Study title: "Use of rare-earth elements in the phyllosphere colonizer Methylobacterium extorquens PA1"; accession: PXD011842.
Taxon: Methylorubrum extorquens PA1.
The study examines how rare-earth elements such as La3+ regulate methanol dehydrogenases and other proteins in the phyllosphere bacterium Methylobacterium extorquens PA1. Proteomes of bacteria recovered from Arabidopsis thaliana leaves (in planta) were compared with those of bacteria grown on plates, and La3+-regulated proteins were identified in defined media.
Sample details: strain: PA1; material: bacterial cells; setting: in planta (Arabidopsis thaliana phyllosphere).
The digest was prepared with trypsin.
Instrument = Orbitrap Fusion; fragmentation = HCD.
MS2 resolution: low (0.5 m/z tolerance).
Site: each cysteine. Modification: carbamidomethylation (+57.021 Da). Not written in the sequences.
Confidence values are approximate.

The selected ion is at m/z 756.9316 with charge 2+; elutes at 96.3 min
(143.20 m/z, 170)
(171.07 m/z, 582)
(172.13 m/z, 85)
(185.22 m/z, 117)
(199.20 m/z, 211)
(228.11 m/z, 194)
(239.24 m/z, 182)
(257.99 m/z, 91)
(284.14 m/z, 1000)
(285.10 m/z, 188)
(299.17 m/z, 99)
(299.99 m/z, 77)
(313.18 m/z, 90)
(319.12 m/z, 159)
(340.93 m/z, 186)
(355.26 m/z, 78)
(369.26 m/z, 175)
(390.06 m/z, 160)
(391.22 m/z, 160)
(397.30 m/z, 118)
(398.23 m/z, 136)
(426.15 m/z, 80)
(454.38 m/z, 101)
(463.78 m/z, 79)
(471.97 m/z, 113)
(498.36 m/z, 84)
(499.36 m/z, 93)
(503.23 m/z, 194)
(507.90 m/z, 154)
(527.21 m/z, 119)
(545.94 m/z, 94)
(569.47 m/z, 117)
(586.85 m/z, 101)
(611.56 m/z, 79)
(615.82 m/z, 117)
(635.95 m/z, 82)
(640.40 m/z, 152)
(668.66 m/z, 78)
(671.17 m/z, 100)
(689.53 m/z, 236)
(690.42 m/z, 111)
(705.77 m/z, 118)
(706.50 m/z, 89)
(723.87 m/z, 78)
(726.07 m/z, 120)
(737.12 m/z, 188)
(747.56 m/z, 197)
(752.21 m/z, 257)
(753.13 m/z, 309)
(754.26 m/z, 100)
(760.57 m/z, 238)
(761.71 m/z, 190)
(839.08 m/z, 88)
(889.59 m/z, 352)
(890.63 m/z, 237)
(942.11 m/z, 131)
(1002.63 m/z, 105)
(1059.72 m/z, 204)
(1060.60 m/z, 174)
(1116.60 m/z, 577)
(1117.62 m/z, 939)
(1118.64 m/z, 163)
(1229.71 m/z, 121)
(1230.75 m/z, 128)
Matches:
1. AVLIGGIEAWLASRG [confident, 99%]
Share of listed intensity explained: 44% | Bond coverage: 11 of 14 | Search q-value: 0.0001 | Observed mass: 1511.849 Da | Order not shown by the fragments: A1-V2, S13-G15
Peak labels: 143.20 [a2], 171.07 [b2], 284.14 [b3], 319.12 [y3], 369.26 [a4], 390.06 [y4], 397.30 [b4], 426.15 [a5], 454.38 [b5], 503.23 [y5], 689.53 [y6], 690.42 [y6 iso1], 760.57 [y7], 889.59 [y8], 890.63 [y8 iso1], 1002.63 [y9], 1059.72 [y10], 1060.60 [y10 iso1], 1116.60 [y11], 1229.71 [y12]